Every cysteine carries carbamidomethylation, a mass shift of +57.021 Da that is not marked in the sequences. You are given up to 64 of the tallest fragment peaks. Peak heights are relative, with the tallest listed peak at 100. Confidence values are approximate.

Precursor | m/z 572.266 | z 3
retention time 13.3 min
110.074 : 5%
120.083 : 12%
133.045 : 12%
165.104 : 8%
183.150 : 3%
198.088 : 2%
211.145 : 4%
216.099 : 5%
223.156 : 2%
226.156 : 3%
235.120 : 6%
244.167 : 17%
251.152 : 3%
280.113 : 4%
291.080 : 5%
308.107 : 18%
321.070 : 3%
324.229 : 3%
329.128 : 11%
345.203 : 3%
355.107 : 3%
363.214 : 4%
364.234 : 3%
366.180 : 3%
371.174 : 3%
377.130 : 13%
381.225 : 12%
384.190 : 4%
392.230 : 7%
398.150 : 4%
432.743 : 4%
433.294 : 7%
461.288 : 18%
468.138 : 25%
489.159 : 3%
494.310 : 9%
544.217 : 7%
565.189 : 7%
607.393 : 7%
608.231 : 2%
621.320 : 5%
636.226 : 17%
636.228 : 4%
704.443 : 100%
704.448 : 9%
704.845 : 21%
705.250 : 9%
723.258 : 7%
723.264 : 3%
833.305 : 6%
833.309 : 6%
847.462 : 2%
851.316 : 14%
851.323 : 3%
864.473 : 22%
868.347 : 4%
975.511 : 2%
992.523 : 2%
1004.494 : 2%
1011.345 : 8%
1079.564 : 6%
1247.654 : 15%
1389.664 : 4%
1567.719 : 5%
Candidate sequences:
1) FCCPASQCPIIHPK 99%
Modifications: only the fixed ones; Formula: C74H115N21O20S3; Calculated mass: 1713.7789 Da; Explained intensity: 76%; Bonds covered: 12 of 13; Neutral mass: 1713.776 Da; Order not shown by the fragments: P13-K14
Ions assigned: y2 244.17 | y3 381.23 | y4 494.31 | y5 607.39 | y6 704.44 | y7 864.47 | y7(2+) 432.74 | y8 992.52 | y9 1079.56 | y11 1247.65 | y13 1567.72 | b2 308.11 | b3 468.14 | b4 565.19 | b5 636.23 | b6 723.26 | b7 851.32 | b8 1011.35 | y2-H2O 226.16 | y3-H2O 363.21 | y7-NH3 847.46 | y8-NH3 975.51 | y12-H2O 1389.66 | b6-H2O 705.25 | b7-H2O 833.31 | a2 280.11 | a5 608.23 | internal PI-CO 183.15 | internal SQ-H2O 198.09 | internal PI 211.15 | internal SQ 216.10 | internal IH-CO 223.16 | internal HP 235.12 | internal IH 251.15 | internal CC 321.07 | internal PII 324.23 | internal CPA 329.13 | internal IIH 364.23 | internal CPI 371.17 | internal PASQ 384.19 | internal PIIH 461.29 | internal CCPA 489.16 | internal PASQC 544.22 | H immonium 110.07 | F immonium 120.08

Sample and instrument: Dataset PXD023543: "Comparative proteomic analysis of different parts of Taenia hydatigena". This sample is of Taenia hydatigena origin. Digestion: trypsin. MS used: TripleTOF 5600.